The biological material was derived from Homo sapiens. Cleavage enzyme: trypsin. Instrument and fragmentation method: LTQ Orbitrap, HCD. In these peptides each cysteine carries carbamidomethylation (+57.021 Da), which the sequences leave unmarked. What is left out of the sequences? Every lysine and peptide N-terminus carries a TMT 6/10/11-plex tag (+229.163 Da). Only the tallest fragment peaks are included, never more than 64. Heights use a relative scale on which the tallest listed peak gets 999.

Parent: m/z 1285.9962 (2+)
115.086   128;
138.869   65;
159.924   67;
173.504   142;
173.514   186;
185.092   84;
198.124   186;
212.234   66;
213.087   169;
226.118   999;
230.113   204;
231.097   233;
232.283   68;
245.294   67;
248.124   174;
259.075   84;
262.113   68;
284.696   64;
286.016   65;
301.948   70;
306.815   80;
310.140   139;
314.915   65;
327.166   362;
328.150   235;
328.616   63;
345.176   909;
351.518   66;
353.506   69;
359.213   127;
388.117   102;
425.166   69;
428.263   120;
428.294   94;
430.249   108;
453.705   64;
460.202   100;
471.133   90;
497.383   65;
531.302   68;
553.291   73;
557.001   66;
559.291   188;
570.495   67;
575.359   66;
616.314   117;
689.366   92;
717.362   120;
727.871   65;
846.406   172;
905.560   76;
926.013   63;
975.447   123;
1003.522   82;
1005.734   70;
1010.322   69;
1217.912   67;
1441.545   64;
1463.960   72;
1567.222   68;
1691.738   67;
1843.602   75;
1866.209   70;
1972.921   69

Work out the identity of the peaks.
y2 +QT = 248.124, y3 +P = 345.176, y4 +D = 460.202, b1 +E = 359.213, b2 +A = 430.249, b3 +E = 559.291, b4 +G = 616.314, b5 +T = 717.362, b6 +E = 846.406, b7 +E = 975.447, y2-H2O = 230.113, y2-NH3 = 231.097, y3-H2O = 327.166, y3-NH3 = 328.150, a3 = 531.302, a5 = 689.366

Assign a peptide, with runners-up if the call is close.
EAEGTEEGGEEEDDEEM[Oxidation]DPQT - secure, 99%

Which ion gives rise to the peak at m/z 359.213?
It is b1 at m/z 359.213: the first residue (E), charge 1+.

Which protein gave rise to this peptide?
Neurosecretory protein VGF (VGF, O15240), residues 431 to 451.

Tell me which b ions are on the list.
b1, b2, b3, b4, b5, b6 and b7.